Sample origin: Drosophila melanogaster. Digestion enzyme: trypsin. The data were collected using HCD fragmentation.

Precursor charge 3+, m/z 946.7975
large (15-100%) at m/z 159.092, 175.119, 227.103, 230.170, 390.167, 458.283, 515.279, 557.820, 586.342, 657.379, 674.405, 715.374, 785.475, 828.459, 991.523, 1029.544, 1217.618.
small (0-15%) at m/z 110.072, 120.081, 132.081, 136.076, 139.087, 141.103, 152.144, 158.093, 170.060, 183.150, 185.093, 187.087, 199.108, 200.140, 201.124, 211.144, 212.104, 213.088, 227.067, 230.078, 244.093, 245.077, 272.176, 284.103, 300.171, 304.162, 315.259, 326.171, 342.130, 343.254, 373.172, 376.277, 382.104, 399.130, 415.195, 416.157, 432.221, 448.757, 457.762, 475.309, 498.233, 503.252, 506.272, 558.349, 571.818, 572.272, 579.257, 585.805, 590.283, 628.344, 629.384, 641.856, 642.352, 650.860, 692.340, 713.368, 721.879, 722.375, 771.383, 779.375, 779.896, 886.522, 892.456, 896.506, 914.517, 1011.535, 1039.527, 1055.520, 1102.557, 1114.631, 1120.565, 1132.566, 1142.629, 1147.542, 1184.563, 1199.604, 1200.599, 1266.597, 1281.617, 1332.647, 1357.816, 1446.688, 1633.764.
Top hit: IDQAK[TMT6plex]EDLWNDPEYLSLM[Oxidation]QER (prob. 99%)
Mods: a TMT 6/10/11-plex tag on K5 and oxidation on M18; Matched intensity: 56%; Cleavages seen: 15 of 20; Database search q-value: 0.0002; Measured neutral mass: 2837.371 Da; Stretches of unproven order: I1-K5, W9-N10
Fragment annotation:
imm(Y): 136.076
y1-NH3: 158.093
imm(W): 159.092
y1: 175.119
a2: 201.124
whole tag: 230.170
y2: 304.162
int(DPE): 342.130
int(PEY): 390.167
y3-NH3: 415.195
int(WND): 416.157
y3: 432.221
b6-H2O++: 448.757
b6++: 457.762
int(PEYL): 503.252
b7-H2O++: 506.272
b7++: 515.279
int(AK[TMT6plex]E): 558.349
b8++: 571.818
y4: 579.257
int(PEYLS): 590.283
y5-CH4SO: 628.344
y5: 692.340
b10-NH3++: 713.368
y6-CH4SO: 715.374
b10++: 721.879
b10++ isotope: 722.375
y6: 779.375
b5: 785.475
y7-CH4SO: 828.459
a6: 886.522
y7: 892.456
b6-H2O: 896.506
b6: 914.517
y8-CH4SO: 991.523
b7-H2O: 1011.535
b7: 1029.544
y8: 1055.520
a8: 1114.631
y9-CH4SO: 1120.565
b8: 1142.629
y9: 1184.563
y10-CH4SO: 1217.618
y10: 1281.617
b20++: 1332.647
y12-CH4SO: 1446.688